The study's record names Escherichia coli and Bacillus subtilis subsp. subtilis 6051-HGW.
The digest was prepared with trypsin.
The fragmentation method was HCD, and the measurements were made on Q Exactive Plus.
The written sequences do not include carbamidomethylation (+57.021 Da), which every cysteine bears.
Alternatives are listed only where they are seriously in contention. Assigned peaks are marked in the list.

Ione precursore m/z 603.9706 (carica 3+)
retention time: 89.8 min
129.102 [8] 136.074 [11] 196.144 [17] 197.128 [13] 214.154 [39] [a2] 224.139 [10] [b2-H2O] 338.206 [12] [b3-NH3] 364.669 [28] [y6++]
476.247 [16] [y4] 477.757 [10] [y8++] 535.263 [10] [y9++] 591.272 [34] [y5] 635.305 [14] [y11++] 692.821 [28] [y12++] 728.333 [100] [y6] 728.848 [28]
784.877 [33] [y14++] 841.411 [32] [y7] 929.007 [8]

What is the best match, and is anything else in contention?
QLLADAEDLLHDTAER 99%

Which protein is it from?
Response regulator aspartate phosphatase J (rapJ, O34327, Bacillus subtilis), residues 328 to 343.

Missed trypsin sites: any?
Missed cleavages: none.

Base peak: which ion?
The signal at m/z 728.333 corresponds to y6, namely the last 6 residues (HDTAER), charge 1+.

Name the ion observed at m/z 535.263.
Identity of m/z 535.263: y9++ - the last 9 residues (DLLHDTAER), charge 2+.